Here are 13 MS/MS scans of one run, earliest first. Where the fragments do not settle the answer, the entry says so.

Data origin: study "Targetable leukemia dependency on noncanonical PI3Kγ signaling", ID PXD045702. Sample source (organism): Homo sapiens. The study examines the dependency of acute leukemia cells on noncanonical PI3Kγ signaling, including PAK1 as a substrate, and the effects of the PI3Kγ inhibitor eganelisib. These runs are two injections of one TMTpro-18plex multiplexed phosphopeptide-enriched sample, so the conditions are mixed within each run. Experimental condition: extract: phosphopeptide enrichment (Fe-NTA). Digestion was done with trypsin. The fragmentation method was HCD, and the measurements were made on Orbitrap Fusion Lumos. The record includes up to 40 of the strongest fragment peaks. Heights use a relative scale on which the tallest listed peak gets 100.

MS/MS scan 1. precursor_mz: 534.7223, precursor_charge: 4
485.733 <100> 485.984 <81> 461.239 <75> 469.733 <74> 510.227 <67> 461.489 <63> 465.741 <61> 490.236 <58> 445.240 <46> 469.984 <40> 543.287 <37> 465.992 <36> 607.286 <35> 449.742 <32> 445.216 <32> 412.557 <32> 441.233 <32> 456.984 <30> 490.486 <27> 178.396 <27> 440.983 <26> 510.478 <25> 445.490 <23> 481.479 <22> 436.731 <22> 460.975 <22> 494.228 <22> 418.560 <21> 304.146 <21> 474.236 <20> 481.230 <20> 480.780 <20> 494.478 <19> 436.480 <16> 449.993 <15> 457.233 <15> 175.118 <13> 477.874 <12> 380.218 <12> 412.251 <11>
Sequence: (tmtpro)-RRHS(ph)HS(ph)HS(ph)PM(ox)STR
Conf.: moderate
Observed mass: 2134.860 Da
What each peak is: 461.24 -> b4++, 510.23 -> y4, 543.29 -> y5-CH4SO, 607.29 -> y5, 304.15 -> y5++, 480.78 -> b5-H3PO4++, 175.12 -> y1, 412.25 -> b4-H3PO4++

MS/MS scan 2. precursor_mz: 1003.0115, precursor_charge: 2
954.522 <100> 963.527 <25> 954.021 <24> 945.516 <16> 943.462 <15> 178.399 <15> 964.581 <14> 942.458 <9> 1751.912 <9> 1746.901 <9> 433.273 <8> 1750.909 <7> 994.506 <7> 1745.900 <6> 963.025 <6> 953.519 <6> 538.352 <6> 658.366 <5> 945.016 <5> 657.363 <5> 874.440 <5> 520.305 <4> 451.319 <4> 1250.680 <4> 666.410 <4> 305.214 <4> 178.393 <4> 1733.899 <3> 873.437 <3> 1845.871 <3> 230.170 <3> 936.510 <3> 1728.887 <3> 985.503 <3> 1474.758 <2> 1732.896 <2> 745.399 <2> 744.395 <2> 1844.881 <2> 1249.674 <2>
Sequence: (tmtpro)-QSHSES(ph)PSLQSK(tmtpro) isolated at M+2
Conf.: moderate
Other candidates: (tmtpro)-QSHSESPS(ph)LQSK(tmtpro) isolated at M+2 - very low
The peaks do not settle the modification site.
Species: Homo sapiens | Observed mass: 2004.008 Da (M+2 peak)
What each peak is (top candidate): 943.46 -> b6-H3PO4 iso1, 942.46 -> b6-H3PO4, 433.27 -> b1, 538.35 -> y2, 658.37 -> b3 iso1, 657.36 -> b3, 874.44 -> b5 iso1, 520.31 -> b2, 451.32 -> y1, 666.41 -> y3, 305.21 -> whole tag, 873.44 -> b5, 745.40 -> b4 iso1, 744.40 -> b4

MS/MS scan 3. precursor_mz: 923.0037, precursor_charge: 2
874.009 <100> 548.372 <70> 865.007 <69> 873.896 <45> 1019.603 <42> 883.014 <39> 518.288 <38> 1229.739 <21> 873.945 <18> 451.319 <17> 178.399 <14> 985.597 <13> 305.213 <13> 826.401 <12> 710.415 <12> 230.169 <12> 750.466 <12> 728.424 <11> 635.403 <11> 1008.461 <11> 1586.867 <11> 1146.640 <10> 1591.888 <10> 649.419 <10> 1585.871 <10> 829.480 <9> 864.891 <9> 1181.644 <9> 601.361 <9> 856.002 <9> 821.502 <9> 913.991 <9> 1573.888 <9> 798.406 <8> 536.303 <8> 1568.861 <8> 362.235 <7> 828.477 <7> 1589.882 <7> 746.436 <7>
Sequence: (tmtpro)-GSS(ph)PLPTATTPK(tmtpro)
Conf.: high
Other candidates: (tmtpro)-GS(ph)SPLPTATTPK(tmtpro) - very low
The peaks do not settle the modification site.
Chemical formula: C66[13C]14H136N15[15N]4O27P | Matched intensity: 50% | Bond coverage: 8 of 11 | Species: Homo sapiens | Observed mass: 1843.993 Da | Order taken from the database: S2-S3, P4-L5, P6-T7
What each peak is (top candidate): 874.01 -> p-H3PO4++, 548.37 -> y2, 1019.60 -> y7, 518.29 -> b3-H3PO4, 1229.74 -> y9, 451.32 -> y1, 305.21 -> whole tag, 826.40 -> b5, 750.47 -> y4, 728.42 -> b5-H3PO4, 649.42 -> y3, 821.50 -> y5, 913.99 -> p-H2O++, 798.41 -> a5, 362.24 -> b1

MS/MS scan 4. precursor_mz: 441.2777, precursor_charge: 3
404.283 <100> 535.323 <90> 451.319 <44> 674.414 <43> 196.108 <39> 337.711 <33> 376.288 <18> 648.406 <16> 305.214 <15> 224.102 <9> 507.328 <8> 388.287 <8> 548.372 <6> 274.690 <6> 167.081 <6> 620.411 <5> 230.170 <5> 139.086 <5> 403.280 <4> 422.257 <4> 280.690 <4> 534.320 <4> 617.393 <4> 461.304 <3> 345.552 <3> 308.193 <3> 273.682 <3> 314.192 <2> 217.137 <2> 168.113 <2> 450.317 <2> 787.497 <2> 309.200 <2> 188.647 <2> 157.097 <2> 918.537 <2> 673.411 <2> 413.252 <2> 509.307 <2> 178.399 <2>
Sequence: (tmtpro)-VMIGS(-h2o)PK(tmtpro)
Conf.: high
Chemical formula: C48[13C]14H106N10[15N]4O14S | Matched intensity: 81% | Bond coverage: 6 of 6 | Species: Homo sapiens | Observed mass: 1320.811 Da | Order taken from the database: none
What each peak is: 404.28 -> b1, 535.32 -> b2, 451.32 -> y1, 674.41 -> y4, 337.71 -> y4++, 376.29 -> a1, 648.41 -> b3, 305.21 -> whole tag, 224.10 -> internal-GS(-h2o)P, 507.33 -> a2, 548.37 -> y2, 274.69 -> y2++, 167.08 -> internal-S(-h2o)P, 620.41 -> a3, 139.09 -> internal-S(-h2o)P-CO, 617.39 -> y3, 787.50 -> y5, 309.20 -> y3++, 918.54 -> y6

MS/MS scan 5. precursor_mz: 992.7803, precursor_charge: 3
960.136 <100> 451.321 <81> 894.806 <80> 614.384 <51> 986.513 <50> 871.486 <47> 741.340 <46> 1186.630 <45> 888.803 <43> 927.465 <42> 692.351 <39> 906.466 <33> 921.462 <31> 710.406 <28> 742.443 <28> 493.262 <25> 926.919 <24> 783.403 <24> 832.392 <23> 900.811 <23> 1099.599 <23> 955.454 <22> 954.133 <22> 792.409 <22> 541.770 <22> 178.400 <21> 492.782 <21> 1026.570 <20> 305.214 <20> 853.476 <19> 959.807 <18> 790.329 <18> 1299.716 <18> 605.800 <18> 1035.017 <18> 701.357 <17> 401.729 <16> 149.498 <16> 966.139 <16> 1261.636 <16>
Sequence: (tmtpro)-RTGS(ph)NIS(ph)GASS(ph)DISLDEQYK(tmtpro)
Conf.: very low
Other candidates: (tmtpro)-RTGS(ph)NIS(ph)GAS(ph)SDISLDEQYK(tmtpro) - very low; (tmtpro)-RT(ph)GSNIS(ph)GASS(ph)DISLDEQYK(tmtpro) - very low; (tmtpro)-RT(ph)GSNIS(ph)GAS(ph)SDISLDEQYK(tmtpro) - very low
The peaks do not settle the modification site.
Species: Homo sapiens | Observed mass: 2975.319 Da
What each peak is (top candidate): 451.32 -> y1, 614.38 -> y2, 986.51 -> y5, 871.49 -> y4, 1186.63 -> y7, 742.44 -> y3, 1099.60 -> y6, 541.77 -> b7-H3PO4++, 305.21 -> whole tag, 853.48 -> y4-H2O, 790.33 -> b12-H3PO4++, 1299.72 -> y8, 605.80 -> b9-H3PO4++, 401.73 -> b5-H3PO4++

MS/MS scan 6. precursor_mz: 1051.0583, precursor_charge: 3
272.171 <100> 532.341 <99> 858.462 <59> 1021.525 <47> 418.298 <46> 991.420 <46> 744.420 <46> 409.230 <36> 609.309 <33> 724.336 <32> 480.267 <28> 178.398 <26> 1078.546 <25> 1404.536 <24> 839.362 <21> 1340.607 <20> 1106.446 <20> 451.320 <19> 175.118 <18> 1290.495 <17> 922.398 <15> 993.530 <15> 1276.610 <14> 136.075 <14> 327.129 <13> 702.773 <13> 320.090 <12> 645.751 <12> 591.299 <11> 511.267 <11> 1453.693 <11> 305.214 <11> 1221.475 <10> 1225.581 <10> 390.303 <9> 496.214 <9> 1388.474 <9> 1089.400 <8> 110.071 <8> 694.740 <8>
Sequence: (tmtpro)-INPDNYGM(ox)DLNS(ph)DDS(ph)T(ph)DDEAHPR
Conf.: high
Chemical formula: C112[13C]7H183N32[15N]2O58P3S | Matched intensity: 77% | Bond coverage: 16 of 22 | Species: Homo sapiens | Observed mass: 3150.153 Da | Order taken from the database: P3-D4, N11-T16
What each peak is: 272.17 -> y2, 532.34 -> b2, 858.46 -> b5, 1021.53 -> b6, 418.30 -> b1, 744.42 -> b4, 409.23 -> y3, 609.31 -> y5, 724.34 -> y6, 480.27 -> y4, 1078.55 -> b7, 839.36 -> y7, 1340.61 -> b9, 175.12 -> y1, 922.40 -> y8-H3PO4, 993.53 -> a6, 1276.61 -> b9-CH4SO, 136.08 -> imm(Y), 327.13 -> internal-NPD, 320.09 -> internal-GM(ox)D, 591.30 -> y5-H2O, 1453.69 -> b10, 305.21 -> whole tag, 1225.58 -> b8, 390.30 -> a1, 1089.40 -> y9-H3PO4, 110.07 -> imm(H)

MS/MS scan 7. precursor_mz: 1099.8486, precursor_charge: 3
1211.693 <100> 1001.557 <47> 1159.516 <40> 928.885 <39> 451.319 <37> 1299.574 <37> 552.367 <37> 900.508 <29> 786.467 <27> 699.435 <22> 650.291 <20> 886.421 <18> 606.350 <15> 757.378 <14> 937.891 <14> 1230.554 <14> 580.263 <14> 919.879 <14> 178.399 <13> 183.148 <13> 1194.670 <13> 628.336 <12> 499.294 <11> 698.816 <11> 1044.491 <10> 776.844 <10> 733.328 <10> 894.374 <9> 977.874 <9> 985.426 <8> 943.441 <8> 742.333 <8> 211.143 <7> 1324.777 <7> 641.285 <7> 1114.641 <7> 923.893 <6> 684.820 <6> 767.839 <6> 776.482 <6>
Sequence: (tmtpro)-GHEEEGTDAS(ph)PSSC(cam)GSLPITNSFTK(tmtpro) isolated at M+1
Conf.: very high
Chemical formula: C123[13C]14H217N32[15N]4O53PS | Matched intensity: 78% | Bond coverage: 17 of 24 | Species: Homo sapiens | Observed mass: 3296.524 Da (M+1 peak) | Order taken from the database: G1-H2, S10-S16
What each peak is: 1211.69 -> y8, 1001.56 -> y6, 1159.52 -> b8, 451.32 -> y1, 552.37 -> y2, 900.51 -> y5, 786.47 -> y4, 699.44 -> y3, 650.29 -> b10-H3PO4++, 886.42 -> b5, 606.35 -> y8++, 757.38 -> b4, 937.89 -> b16-H3PO4++, 1230.55 -> b9, 580.26 -> b8++, 183.15 -> internal-LP-CO, 1194.67 -> y8-NH3, 628.34 -> b3, 499.29 -> b2, 698.82 -> b11-H3PO4++, 1044.49 -> b7, 894.37 -> b15-H3PO4++, 977.87 -> b16-H2O++, 943.44 -> b6, 742.33 -> b12-H3PO4++, 211.14 -> internal-LP, 1324.78 -> y9, 1114.64 -> y7

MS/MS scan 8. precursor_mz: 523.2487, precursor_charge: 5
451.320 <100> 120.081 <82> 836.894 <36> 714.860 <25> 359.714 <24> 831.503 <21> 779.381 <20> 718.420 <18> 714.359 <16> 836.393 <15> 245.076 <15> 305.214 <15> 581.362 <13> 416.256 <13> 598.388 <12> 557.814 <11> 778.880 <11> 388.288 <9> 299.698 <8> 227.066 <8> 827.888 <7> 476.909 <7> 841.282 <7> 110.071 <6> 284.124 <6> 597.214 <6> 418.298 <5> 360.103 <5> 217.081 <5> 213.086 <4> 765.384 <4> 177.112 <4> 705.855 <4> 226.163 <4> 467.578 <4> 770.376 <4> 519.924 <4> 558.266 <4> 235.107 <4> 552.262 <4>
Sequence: (tmtpro)-IYHLPDAES(ph)DEDEDFK(tmtpro) isolated at M+1
Conf.: very high
Chemical formula: C100[13C]14H170N21[15N]4O42P | Matched intensity: 87% | Bond coverage: 7 of 15 | Species: Homo sapiens | Observed mass: 2611.207 Da (M+1 peak) | Order taken from the database: P5-A7, E8-D14
What each peak is: 451.32 -> y1, 120.08 -> imm(F), 836.89 -> b12-H3PO4++ iso1, 714.86 -> b10-H3PO4++ iso1, 359.71 -> b3++, 831.50 -> b4, 779.38 -> b11-H3PO4++ iso1, 718.42 -> b3, 714.36 -> b10-H3PO4++, 836.39 -> b12-H3PO4++, 245.08 -> internal-DE, 305.21 -> whole tag, 581.36 -> b2, 416.26 -> b4++, 598.39 -> y2, 557.81 -> b7++, 778.88 -> b11-H3PO4++, 299.70 -> y2++, 227.07 -> internal-DE-H2O, 110.07 -> imm(H), 284.12 -> internal-PDA, 418.30 -> b1, 360.10 -> internal-DED, 217.08 -> internal-DE-CO, 213.09 -> internal-PD, 226.16 -> y1++

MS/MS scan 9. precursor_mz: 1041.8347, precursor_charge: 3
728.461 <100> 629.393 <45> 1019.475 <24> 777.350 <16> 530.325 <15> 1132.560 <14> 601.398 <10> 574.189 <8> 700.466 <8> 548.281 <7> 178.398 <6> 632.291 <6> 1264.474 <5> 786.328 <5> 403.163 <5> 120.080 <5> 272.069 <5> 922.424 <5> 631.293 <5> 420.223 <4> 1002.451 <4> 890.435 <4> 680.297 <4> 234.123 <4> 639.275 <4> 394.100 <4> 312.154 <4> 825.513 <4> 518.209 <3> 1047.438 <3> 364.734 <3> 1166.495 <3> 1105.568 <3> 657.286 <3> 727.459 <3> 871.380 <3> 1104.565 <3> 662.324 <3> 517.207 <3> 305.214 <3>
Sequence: (tmtpro)-PQVVPPPQQNDLEIPES(ph)PTYENFT
Conf.: high
Chemical formula: C131[13C]7H209N30[15N]2O48P | Matched intensity: 61% | Bond coverage: 6 of 23 | Species: Homo sapiens | Observed mass: 3122.482 Da | Order taken from the database: P1-Q2, P6-I14, P15-S17, P18-T24
What each peak is: 728.46 -> b4, 629.39 -> b3, 530.33 -> b2, 601.40 -> a3, 700.47 -> a4, 548.28 -> internal-PPPQQ, 1264.47 -> y10, 120.08 -> imm(F), 420.22 -> internal-PPPQ, 680.30 -> internal-PPQQND, 394.10 -> internal-PES(ph), 825.51 -> b5, 1166.50 -> y10-H3PO4, 871.38 -> y7, 662.32 -> internal-PPPQQN, 305.21 -> whole tag

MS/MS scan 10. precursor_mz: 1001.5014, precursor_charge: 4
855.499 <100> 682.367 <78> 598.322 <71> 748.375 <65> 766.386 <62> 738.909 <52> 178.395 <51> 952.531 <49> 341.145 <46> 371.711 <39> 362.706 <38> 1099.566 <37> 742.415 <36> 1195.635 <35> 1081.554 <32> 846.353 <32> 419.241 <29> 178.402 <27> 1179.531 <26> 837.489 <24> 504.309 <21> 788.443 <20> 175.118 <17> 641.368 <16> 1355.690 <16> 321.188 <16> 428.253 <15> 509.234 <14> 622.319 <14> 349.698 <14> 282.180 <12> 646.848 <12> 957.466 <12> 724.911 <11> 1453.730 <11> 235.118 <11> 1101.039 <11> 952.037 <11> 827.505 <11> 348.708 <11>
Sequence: (tmtpro)-AQHTLPQDPAIVQSSLGSASASPFQPHVPYS(ph)PFR isolated at M+1
Conf.: high
Chemical formula: C171[13C]7H271N46[15N]2O55P | Matched intensity: 76% | Bond coverage: 13 of 33 | Species: Homo sapiens | Observed mass: 4001.976 Da (M+1 peak) | Order taken from the database: A1-Q2, P6-D8, Q13-Q25, P26-V28, P29-S31, P32-F33
What each peak is: 855.50 -> b5, 682.37 -> b10++, 598.32 -> b8++, 748.38 -> y6-H3PO4, 738.91 -> b11++, 341.15 -> internal-PQD, 371.71 -> b4++, 362.71 -> b4-H2O++, 742.42 -> b4, 1195.64 -> b8, 1081.55 -> y9-H3PO4, 846.35 -> y6, 419.24 -> y3, 1179.53 -> y9, 837.49 -> b5-H2O, 504.31 -> b2, 788.44 -> b12++, 175.12 -> y1, 641.37 -> b3, 321.19 -> b3++, 428.25 -> b5++, 509.23 -> internal-PQDPA, 622.32 -> internal-PQDPAI, 282.18 -> internal-PAI, 646.85 -> b9++, 957.47 -> y18-H3PO4++, 1453.73 -> y12-H3PO4, 235.12 -> internal-PH, 1101.04 -> y21-H3PO4++, 827.51 -> a5

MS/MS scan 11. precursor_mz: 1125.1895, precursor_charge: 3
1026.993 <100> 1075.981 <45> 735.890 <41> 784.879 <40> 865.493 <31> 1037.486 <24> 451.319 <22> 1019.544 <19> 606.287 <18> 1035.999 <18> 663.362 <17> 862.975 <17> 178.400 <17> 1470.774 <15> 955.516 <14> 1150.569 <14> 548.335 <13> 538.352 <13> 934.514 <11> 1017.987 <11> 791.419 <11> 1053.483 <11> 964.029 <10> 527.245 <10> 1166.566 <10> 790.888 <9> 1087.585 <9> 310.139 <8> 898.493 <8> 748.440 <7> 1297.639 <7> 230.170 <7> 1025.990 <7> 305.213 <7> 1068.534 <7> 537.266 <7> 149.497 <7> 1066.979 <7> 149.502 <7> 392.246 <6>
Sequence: (tmtpro)-SGVDQMDLFGDM(ox)STPPDLNS(ph)PTESK(tmtpro) isolated at M+1
Conf.: high
Other candidates: (tmtpro)-SGVDQM(ox)DLFGDMSTPPDLNS(ph)PTESK(tmtpro) isolated at M+1 - very low
The peaks do not settle the modification site.
Chemical formula: C127[13C]14H225N30[15N]4O54PS2 | Matched intensity: 43% | Bond coverage: 11 of 24 | Species: Homo sapiens | Observed mass: 3372.547 Da (M+1 peak) | Order taken from the database: G2-V3, M6-D7, G10-T14, P15-S20, P21-E23
What each peak is (top candidate): 735.89 -> y11-H3PO4++, 784.88 -> y11++, 865.49 -> y5, 1037.49 -> b7, 451.32 -> y1, 663.36 -> b4, 1470.77 -> y11-H3PO4, 1150.57 -> b8, 548.34 -> b3, 538.35 -> y2, 934.51 -> y6-H3PO4, 791.42 -> b5, 310.14 -> internal-PPD, 1297.64 -> b9, 305.21 -> whole tag, 537.27 -> internal-PPDLN, 392.25 -> b1

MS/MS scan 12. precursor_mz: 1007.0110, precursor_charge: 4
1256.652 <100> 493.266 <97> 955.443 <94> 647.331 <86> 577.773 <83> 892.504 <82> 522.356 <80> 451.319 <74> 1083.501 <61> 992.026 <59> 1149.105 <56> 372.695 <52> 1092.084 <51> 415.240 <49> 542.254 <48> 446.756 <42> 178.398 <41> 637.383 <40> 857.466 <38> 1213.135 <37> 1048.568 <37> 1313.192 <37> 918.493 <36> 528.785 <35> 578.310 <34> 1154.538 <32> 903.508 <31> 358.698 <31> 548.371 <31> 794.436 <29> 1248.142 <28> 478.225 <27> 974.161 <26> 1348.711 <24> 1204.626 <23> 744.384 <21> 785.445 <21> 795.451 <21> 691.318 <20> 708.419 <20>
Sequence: (tmtpro)-SADS(ph)PLQASSALSQNSLFTFRPALEEPSADAK(tmtpro) isolated at M+1
Conf.: very high
Chemical formula: C160[13C]14H278N41[15N]4O61P | Matched intensity: 68% | Bond coverage: 20 of 31 | Species: Homo sapiens | Observed mass: 4024.015 Da (M+1 peak) | Order taken from the database: S1-D3, S4-L6, T19-F20, R21-E26
What each peak is: 1256.65 -> y20++, 955.44 -> b6, 647.33 -> b4-H3PO4, 892.50 -> y6, 522.36 -> y2, 451.32 -> y1, 1083.50 -> b7, 992.03 -> y15++, 1149.11 -> y18++, 1092.08 -> y17++, 446.76 -> y6++, 637.38 -> y3, 857.47 -> b6-H3PO4, 1213.14 -> y19++, 1048.57 -> y16++, 1313.19 -> y21++, 918.49 -> y14++, 578.31 -> b3, 1154.54 -> b8, 794.44 -> y12++, 1248.14 -> b21-H3PO4++, 1348.71 -> y22++, 1204.63 -> y19-NH3++, 744.38 -> b5-H3PO4, 795.45 -> y5, 708.42 -> y4

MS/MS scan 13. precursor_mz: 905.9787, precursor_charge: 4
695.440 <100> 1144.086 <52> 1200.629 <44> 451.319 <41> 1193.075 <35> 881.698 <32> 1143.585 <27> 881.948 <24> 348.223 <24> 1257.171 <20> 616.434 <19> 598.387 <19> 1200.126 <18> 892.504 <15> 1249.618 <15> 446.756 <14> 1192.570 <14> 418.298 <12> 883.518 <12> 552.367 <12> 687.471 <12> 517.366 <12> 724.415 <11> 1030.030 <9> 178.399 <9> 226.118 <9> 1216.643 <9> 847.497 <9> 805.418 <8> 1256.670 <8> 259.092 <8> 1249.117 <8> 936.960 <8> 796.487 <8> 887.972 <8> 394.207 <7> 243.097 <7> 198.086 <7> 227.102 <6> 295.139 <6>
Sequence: (tmtpro)-IVVAGNNEDVS(ph)FSRPADLDLIQSTPFK(tmtpro)
Conf.: low
Other candidates: (tmtpro)-IVVAGNNEDVSFS(ph)RPADLDLIQSTPFK(tmtpro) - very low
The peaks do not settle the modification site.
Species: Homo sapiens | Observed mass: 3619.886 Da
What each peak is (top candidate): 695.44 -> y3, 1144.09 -> b19-H3PO4++ iso1, 1200.63 -> b20-H3PO4++ iso1, 451.32 -> y1, 1193.08 -> b19++ iso1, 1143.59 -> b19-H3PO4++, 348.22 -> y3++, 1257.17 -> b21-H3PO4++ iso1, 616.43 -> b3, 598.39 -> y2, 1200.13 -> b20-H3PO4++, 1249.62 -> b20++ iso1, 1192.57 -> b19++, 418.30 -> b1, 883.52 -> y5, 687.47 -> b4, 517.37 -> b2, 1216.64 -> b9, 1256.67 -> b21-H3PO4++, 1249.12 -> b20++, 936.96 -> b14++, 796.49 -> y4, 887.97 -> b14-H3PO4++